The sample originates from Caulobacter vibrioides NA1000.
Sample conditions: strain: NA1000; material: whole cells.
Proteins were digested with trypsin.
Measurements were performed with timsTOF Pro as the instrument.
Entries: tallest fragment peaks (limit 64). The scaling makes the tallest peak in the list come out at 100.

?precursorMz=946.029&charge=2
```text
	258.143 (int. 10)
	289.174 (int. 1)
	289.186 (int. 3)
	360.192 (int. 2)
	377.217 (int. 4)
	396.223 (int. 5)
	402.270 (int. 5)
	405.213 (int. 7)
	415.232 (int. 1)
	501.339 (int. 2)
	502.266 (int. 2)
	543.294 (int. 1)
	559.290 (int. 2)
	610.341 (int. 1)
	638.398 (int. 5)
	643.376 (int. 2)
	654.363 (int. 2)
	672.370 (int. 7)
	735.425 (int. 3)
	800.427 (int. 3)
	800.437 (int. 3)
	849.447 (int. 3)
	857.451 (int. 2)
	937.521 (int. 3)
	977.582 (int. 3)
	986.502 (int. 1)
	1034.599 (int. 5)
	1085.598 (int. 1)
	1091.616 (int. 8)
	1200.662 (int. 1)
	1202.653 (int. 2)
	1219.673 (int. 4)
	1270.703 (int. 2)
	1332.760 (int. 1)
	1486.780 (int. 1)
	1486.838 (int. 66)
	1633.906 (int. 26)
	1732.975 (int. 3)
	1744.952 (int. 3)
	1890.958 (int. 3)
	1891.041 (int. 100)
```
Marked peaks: {"y3 +AAK": 289.186, "y4 +I": 402.270, "y5 +V": 501.339, "y6 +H": 638.398, "y9 +PLE": 977.582, "y10 +G": 1034.599, "y11 +G": 1091.616, "y12 +Q": 1219.673, "y12++": 610.341, "y13 +L": 1332.760, "y15 +PG": 1486.838, "y16 +F": 1633.906, "y17 +V": 1732.975, "b3 +SAV": 258.143, "b4 +F": 405.213, "b5 +P": 502.266, "b6 +G": 559.290, "b7 +L": 672.370, "b8 +Q": 800.427, "b9 +G": 857.451, "b18": 1744.952, "y12-NH3": 1202.653, "b7-H2O": 654.363, "a4": 377.217, "prec-NH3++": 937.521, "prec": 1891.041, "internal PGLQ": 396.223, "internal AVFP": 415.232}
Likeliest peptide: SAVFPGLQGGPLEHVIAAK, probability 99%
Modified residues: none
Chemical formula: C87H139N23O24
Calculated monoisotopic mass: 1890.0363 Da
Bond coverage: 14 of 18
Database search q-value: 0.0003
Species: Caulobacter vibrioides
Order not shown by the fragments: S1-A2, P11-E13